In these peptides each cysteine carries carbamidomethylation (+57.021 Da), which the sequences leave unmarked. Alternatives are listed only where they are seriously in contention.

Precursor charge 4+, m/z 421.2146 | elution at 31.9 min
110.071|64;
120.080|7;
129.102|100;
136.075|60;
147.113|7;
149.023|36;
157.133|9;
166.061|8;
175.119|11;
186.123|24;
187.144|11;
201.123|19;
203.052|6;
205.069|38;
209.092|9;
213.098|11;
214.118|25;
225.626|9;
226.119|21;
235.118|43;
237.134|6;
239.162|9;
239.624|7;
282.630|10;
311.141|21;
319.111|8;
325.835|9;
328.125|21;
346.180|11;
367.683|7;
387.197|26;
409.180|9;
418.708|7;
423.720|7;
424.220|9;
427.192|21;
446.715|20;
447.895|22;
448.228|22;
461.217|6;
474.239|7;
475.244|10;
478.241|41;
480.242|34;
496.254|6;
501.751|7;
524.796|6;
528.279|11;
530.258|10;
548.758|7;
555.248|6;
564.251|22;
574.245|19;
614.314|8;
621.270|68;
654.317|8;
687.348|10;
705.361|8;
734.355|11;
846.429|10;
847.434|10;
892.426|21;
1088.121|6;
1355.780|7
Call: DKPHVNVGTIGHVDHG, probability 0.99
Mods: none | Calculated mass: 1680.8332 Da | Explained intensity: 55% | From protein: Elongation factor Tu, mitochondrial (TUFM, P49411) | Residues: 57-72 | Organism: Homo sapiens | Residues whose order the peaks leave open: D1-K2, V5-N6, H15-G16
Fragment matches:
110.071|64 <immonium H>;
120.080|7 <unknown>;
129.102|100 <unknown>;
136.075|60 <unknown>;
147.113|7 <unknown>;
149.023|36 <unknown>;
157.133|9 <unknown>;
166.061|8 <unknown>;
175.119|11 <unknown>;
186.123|24 <int VN-CO>;
187.144|11 <unknown>;
201.123|19 <unknown>;
203.052|6 <unknown>;
205.069|38 <unknown>;
209.092|9 <unknown>;
213.098|11 <y2>;
214.118|25 <int VN>;
225.626|9 <unknown>;
226.119|21 <b2-H2O>;
235.118|43 <int PH>;
237.134|6 <int HV>;
239.162|9 <unknown>;
239.624|7 <b4++>;
282.630|10 <y5++>;
311.141|21 <y6++>;
319.111|8 <unknown>;
325.835|9 <unknown>;
328.125|21 <y3>;
346.180|11 <b6++>;
367.683|7 <y7++>;
387.197|26 <b7-NH3++>;
409.180|9 <y4-H2O>;
418.708|7 <unknown>;
423.720|7 <unknown>;
424.220|9 <b8++>;
427.192|21 <y4>;
446.715|20 <y9++>;
447.895|22 <y13+++>;
448.228|22 <int PHVN>;
461.217|6 <b4-NH3>;
474.239|7 <unknown>;
475.244|10 <unknown>;
478.241|41 <b4>;
480.242|34 <y14+++>;
496.254|6 <y10++>;
501.751|7 <unknown>;
524.796|6 <unknown>;
528.279|11 <unknown>;
530.258|10 <unknown>;
548.758|7 <unknown>;
555.248|6 <unknown>;
564.251|22 <y5>;
574.245|19 <unknown>;
614.314|8 <unknown>;
621.270|68 <y6>;
654.317|8 <unknown>;
687.348|10 <unknown>;
705.361|8 <unknown>;
734.355|11 <y7>;
846.429|10 <unknown>;
847.434|10 <b8>;
892.426|21 <y9>;
1088.121|6 <unknown>;
1355.780|7 <unknown>

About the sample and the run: The sample analysed here came from Homo sapiens. Fragmentation: HCD.